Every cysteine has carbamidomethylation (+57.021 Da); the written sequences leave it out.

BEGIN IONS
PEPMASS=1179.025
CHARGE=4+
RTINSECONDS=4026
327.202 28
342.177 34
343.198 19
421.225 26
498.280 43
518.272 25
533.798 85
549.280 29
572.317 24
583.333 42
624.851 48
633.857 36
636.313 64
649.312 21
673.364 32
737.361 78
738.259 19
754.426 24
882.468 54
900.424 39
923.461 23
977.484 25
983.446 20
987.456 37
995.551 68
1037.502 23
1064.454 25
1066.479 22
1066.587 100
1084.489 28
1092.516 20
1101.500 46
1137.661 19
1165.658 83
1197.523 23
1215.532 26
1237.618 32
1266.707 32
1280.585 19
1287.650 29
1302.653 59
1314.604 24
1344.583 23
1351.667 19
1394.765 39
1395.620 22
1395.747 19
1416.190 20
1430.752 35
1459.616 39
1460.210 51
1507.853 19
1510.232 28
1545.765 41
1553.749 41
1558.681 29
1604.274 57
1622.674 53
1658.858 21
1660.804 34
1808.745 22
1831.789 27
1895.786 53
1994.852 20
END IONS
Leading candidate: YGSLFDATQTMVNQVSDDQYEVQVVSWYDNENSYTSQM(ox)VR
Confidence: fairly high
Modifications: oxidation on M38
Elemental formula: C203H298N52O74S2
Calculated monoisotopic mass: 4712.0595 Da
Share of listed intensity explained: 41%
Cleavages seen: 17 of 39
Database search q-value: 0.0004
Source protein: Glyceraldehyde-3-phosphate dehydrogenase (gap, C7GDN3)
Organism: Roseburia intestinalis
Precursor neutral mass: 4712.071 Da
Residues whose order the peaks leave open: Y1-Q9, N13-V24, N30-E31, M38-R40
Marked peaks:
ion	m/z
y6	737.361
y5	636.313
y15	1895.786
y13	1622.674
y9	1101.500
y12	1459.616
y7	900.424
y8	987.456
int. VNQ	342.177
y6-CH4SO	673.364
y13-CH4SO	1558.681
y4	549.280
b10	1084.489
int. VQV	327.202
y15-CH4SO	1831.789
y3	421.225
b11	1215.532
y5-CH4SO	572.317
b12	1314.604
y11	1344.583
y8-CH4SO	923.461
b11-H2O	1197.523
y9-CH4SO	1037.502
y14	1808.745
b10-H2O	1066.479
y12-CH4SO	1395.620
y16	1994.852
b9	983.446
y11-CH4SO	1280.585

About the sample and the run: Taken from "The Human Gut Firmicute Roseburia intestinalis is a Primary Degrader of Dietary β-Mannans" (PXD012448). Organism(s): Roseburia intestinalis L1-82. Sample details: strain: L1-82; genome: PRJNA30005; medium: YCFA with 0.5% glucose; time: mid-exponential phase. Proteins were cut into peptides with trypsin. Which instrument and fragmentation? Q Exactive and HCD.